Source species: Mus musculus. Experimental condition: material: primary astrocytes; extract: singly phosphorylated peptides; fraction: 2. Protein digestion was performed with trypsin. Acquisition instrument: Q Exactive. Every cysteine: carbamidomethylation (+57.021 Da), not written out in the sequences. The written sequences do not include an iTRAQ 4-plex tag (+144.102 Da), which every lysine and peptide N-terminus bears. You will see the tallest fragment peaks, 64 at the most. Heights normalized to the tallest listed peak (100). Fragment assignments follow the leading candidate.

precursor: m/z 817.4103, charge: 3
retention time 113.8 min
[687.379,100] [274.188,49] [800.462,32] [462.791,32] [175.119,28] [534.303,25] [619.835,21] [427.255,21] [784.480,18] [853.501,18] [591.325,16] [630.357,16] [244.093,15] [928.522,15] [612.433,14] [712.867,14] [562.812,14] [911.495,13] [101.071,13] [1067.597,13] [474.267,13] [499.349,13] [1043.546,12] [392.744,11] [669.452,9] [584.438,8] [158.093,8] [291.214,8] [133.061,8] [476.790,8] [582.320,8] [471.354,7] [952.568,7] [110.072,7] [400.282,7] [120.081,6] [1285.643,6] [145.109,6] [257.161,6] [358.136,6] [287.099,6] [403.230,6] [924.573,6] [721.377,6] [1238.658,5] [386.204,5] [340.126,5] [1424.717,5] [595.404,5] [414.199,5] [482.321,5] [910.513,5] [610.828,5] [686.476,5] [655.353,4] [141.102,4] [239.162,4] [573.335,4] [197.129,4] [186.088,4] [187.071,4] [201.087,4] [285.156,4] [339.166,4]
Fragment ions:
- 175.119: y1
- 274.188: y2
- 403.230: y3
- 474.267: y4
- 573.335: y5
- 630.357: y6
- 687.379: y7
- 800.462: y8
- 928.522: y9
- 1043.546: y10
- 1285.643: y14
- 400.282: b2
- 499.349: b3
- 612.433: b4
- 669.452: b5
- 784.480: b6
- 392.744: b6^2
- 158.093: y1-17
- 257.161: y2-17
- 386.204: y3-17
- 910.513: y9-18
- 911.495: y9-17
- 482.321: b3-17
- 595.404: b4-17
- 853.501: b7-98
- 427.255: b7-98^2
- 952.568: b8-98
- 476.790: b8-98^2
- 1067.597: b9-98
- 534.303: b9-98^2
- 562.812: b10-98^2
- 591.325: b11-98^2
- 1238.658: b12-98
- 619.835: b12-98^2
- 655.353: b13-98^2
- 1424.717: b14-98
- 712.867: b14-98^2
- 471.354: a3
- 584.438: a4
- 186.088: internal GGA
- 187.071: internal AD
- 201.087: internal AE
- 244.093: internal DQ
- 285.156: internal GGVA
- 287.099: internal DGGG
- 414.199: internal DQLG
- 101.071: imm Q
- 145.109: intact tag
Possible identities:
  RVVLGDS[+79.9663]VDGGGADQLGGVAEVR, very strong
Mods: phosphorylation on S7 | Elemental formula: C96[13C]3H169N31[15N]O38P | Monoisotopic mass: 2449.2084 Da | Precursor mass error: +0.3 ppm | Share of listed intensity explained: 85% | Source protein: Guided entry of tail-anchored proteins factor CAMLG (Camlg, P49070) | Protein positions: 82-104 | Protein's organism: Mus musculus | Neutral mass: 2449.209 Da | Residues whose order the peaks leave open: R1-V2, S7-D9, G10-A13